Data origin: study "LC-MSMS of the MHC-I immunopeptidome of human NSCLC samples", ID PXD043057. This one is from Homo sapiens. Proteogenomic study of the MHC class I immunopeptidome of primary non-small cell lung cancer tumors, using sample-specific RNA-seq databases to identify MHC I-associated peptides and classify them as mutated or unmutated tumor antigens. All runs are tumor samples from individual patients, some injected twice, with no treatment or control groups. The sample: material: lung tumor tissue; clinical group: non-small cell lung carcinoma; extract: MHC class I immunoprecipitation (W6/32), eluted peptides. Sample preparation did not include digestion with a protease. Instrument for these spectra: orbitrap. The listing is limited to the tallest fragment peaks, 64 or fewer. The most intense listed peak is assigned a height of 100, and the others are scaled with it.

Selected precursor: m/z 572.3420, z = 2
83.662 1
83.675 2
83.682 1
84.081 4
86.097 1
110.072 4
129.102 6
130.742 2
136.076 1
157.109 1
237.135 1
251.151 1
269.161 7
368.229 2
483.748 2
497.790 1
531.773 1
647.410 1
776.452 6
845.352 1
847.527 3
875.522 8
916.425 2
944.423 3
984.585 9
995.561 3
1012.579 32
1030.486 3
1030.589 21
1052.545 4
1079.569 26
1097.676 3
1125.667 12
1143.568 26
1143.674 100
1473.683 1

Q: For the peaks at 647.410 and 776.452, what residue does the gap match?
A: A gap of 129.042 fits glutamate (E), residue mass 129.043.

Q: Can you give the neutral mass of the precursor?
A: A neutral mass of 1142.669 Da follows from (m/z − 1.00728) × 2.

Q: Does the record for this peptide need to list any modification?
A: None.

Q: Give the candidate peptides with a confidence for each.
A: {"RPKHKEVHL": "confident"}

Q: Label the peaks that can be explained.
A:
84.08  imm. K-17
86.10  imm. L/I
110.07  imm. H
237.14  b_2-17
251.15  y_2-18
269.16  y_2
368.23  y_3
497.79  b_8-18^2
647.41  b_5
776.45  b_6
847.53  a_7
875.52  b_7
984.59  a_8
995.56  b_8-17
1012.58  b_8
1143.67  prec

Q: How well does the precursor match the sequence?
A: The calculated value is m/z 572.3409, and the resulting error is +1.9 ppm.